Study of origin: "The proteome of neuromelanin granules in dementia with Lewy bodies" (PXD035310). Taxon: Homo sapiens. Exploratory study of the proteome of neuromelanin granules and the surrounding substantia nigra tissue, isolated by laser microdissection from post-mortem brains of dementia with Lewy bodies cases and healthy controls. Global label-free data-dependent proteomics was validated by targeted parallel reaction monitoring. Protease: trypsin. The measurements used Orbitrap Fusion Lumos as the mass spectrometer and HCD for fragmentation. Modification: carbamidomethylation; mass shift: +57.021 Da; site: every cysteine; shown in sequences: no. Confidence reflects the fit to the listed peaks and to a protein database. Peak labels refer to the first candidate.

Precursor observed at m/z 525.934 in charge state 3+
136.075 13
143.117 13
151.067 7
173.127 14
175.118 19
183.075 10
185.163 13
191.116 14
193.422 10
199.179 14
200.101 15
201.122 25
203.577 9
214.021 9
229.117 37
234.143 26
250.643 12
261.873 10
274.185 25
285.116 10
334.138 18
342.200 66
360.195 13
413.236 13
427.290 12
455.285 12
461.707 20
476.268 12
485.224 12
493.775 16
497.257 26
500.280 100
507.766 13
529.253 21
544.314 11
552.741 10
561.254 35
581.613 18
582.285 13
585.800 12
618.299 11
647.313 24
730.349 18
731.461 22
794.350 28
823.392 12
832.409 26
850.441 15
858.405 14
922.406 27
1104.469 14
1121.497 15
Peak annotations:
175.118 y(1)
200.101 int(AQ)
201.122 a(2)
229.117 b(2)
250.643 y(4)^2
274.185 y(2)
342.200 b(3)
413.236 int(DLIA)
427.290 a(4)
455.285 b(4)
461.707 y(7)^2
500.280 y(4)
529.253 y(9)-64^2
552.741 y(9)-17^2
561.254 y(9)^2
647.313 y(5)
730.349 y(6)-64
794.350 y(6)
858.405 y(7)-64
922.406 y(7)
1104.469 y(9)-17
1121.497 y(9)
ID: LDLIAQQM(ox)M(ox)PEVR
Estimated probability: 0.99
Mods: oxidation on M8 and oxidation on M9; Monoisotopic mass: 1574.7797 Da; Explained intensity: 57%; Protein: V-type proton ATPase subunit E 1 (ATP6V1E1, P36543); Protein positions: 200-212; Measured neutral mass: 1574.780 Da; Stretches of unproven order: L1-D2, A5-Q6, P10-E11